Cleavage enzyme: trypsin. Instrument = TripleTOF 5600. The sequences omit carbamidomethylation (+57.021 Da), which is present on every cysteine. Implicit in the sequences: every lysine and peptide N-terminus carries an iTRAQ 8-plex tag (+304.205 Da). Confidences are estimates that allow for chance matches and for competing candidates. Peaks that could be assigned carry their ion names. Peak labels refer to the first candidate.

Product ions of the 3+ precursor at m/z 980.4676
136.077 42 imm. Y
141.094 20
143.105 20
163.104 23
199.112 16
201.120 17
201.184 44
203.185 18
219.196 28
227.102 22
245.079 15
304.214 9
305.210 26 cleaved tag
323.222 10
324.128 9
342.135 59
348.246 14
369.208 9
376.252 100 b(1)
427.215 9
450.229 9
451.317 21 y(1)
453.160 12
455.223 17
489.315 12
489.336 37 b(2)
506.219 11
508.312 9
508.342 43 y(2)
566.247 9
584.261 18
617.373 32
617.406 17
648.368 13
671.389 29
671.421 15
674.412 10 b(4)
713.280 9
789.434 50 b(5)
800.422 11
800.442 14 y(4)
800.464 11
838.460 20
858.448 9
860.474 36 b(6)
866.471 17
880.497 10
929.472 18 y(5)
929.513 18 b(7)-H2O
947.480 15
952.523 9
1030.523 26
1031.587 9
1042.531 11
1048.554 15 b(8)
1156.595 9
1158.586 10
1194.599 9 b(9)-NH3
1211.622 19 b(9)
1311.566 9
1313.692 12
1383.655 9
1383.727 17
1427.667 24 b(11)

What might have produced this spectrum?
AIQGDASTYTDEPEDLEEYGK (prob. 99%)

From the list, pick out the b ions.
b1, b2, b4, b5, b6, b8, b9 and b11.

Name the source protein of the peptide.
BSD domain-containing protein (Ahy_A06g026566, A0A445CKW8), residues 167 to 187 (shared; other genes: 1).

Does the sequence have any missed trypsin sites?
No missed sites.